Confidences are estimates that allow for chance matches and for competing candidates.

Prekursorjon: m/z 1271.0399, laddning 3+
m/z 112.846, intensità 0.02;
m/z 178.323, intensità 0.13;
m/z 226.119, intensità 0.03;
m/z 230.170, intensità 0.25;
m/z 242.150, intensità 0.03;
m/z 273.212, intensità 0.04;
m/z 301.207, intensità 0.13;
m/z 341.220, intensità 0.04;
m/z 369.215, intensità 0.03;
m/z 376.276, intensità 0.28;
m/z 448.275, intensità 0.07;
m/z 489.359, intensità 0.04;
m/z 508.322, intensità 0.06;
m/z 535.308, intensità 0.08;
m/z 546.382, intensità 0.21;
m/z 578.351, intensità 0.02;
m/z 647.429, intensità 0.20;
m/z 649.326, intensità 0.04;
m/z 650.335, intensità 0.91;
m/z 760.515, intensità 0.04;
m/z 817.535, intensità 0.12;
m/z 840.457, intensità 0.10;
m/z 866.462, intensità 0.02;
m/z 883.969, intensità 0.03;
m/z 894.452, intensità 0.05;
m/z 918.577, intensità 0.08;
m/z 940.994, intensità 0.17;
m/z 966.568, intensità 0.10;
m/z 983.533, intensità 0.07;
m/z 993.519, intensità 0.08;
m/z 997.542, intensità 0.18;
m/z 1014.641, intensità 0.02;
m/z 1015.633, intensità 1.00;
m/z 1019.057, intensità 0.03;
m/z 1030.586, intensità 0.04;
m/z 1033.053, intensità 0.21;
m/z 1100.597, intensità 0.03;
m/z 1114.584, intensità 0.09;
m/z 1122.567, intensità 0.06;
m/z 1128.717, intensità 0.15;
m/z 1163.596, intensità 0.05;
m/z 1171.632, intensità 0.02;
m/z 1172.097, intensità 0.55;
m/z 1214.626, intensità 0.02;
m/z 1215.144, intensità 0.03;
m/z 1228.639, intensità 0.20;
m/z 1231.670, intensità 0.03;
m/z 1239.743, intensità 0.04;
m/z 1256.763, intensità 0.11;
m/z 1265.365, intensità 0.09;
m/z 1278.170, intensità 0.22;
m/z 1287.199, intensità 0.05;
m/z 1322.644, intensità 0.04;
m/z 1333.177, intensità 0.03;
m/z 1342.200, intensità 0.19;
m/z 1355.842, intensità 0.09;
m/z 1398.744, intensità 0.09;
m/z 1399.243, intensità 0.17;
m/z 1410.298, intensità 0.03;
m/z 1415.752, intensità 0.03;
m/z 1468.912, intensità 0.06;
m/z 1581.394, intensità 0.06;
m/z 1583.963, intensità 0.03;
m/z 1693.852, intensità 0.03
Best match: [TMT6plex]-AFSDPFVEAEK[TMT6plex]SNLAYDIVQLPTGLTGIK[TMT6plex]
Probability correct: 0.99
Alternative assignments: -
Chemical formula: C167[13C]12H283N36[15N]3O51
Calculated monoisotopic mass: 3810.1064 Da
Bond coverage: 26 of 28
Source protein: Heat shock 70 kDa protein 4 (HSPA4, P34932)
Residues: 74-102
Taxon: Homo sapiens
Observed mass: 3810.098 Da
Order not shown by the fragments: P5-F6, A9-E10
Peaks accounted for:
230.170 intact tag
242.150 internal QL
273.212 a1
301.207 b1
341.220 internal IVQ
369.215 internal LPTG
376.276 y1
448.275 b2
489.359 y2
508.322 y8(2+)
535.308 b3
546.382 y3
647.429 y4
650.335 b4
760.515 y5
817.535 y6
840.457 b11(2+)
866.462 a6
883.969 b12(2+)
894.452 b6
918.577 y7
940.994 b13(2+)
993.519 b7
997.542 b14(2+)
1015.633 y8
1033.053 b15(2+)
1114.584 b16(2+)
1122.567 b8
1128.717 y9
1163.596 b17-NH3(2+)
1172.097 b17(2+)
1228.639 b18(2+)
1239.743 y10-NH3
1265.365 parent-NH3(3+)
1278.170 b19(2+)
1322.644 b10
1342.200 b20(2+)
1355.842 y11
1398.744 b21(2+)
1399.243 b21(2+) 13C
1581.394 y25(2+)
1583.963 y13

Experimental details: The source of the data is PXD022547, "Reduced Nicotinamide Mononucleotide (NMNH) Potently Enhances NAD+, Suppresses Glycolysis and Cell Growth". The biological material was derived from Homo sapiens. The sample: material: cultured cells. The sample was digested using trypsin. Tandem mass spectra were obtained on Orbitrap Fusion Lumos by means of HCD fragmentation.